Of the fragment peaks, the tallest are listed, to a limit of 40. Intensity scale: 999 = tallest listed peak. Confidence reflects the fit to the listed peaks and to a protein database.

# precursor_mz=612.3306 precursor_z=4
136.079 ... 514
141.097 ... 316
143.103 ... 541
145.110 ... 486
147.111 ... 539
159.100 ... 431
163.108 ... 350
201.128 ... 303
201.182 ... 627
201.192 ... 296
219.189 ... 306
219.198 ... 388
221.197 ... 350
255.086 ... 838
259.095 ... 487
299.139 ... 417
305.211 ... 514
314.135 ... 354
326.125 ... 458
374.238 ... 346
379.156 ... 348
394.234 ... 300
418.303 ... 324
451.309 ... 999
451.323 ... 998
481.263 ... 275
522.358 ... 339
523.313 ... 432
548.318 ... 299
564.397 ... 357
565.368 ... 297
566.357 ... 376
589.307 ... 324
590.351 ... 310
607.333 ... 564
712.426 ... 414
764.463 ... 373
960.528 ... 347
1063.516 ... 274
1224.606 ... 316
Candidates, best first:
1. (+304.21)-SQSVPSNVFSSLTEDLK(+304.21)	0.60
2. none of these	0.40
Measured neutral mass: 2445.293 Da
Ion assignments: intact tag at 305.211; y1 at 451.323; y2 at 564.397; b3 at 607.333

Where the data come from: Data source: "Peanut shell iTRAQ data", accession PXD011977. In terms of species, the sample is from Arachis hypogaea. Conditions of this sample: run type: fraction series; material: shell; extract: high-pH reversed-phase peptide fraction; itraq channels: mixed treatment conditions. The digest was prepared with trypsin. The experiment used TripleTOF 5600 as its mass spectrometer.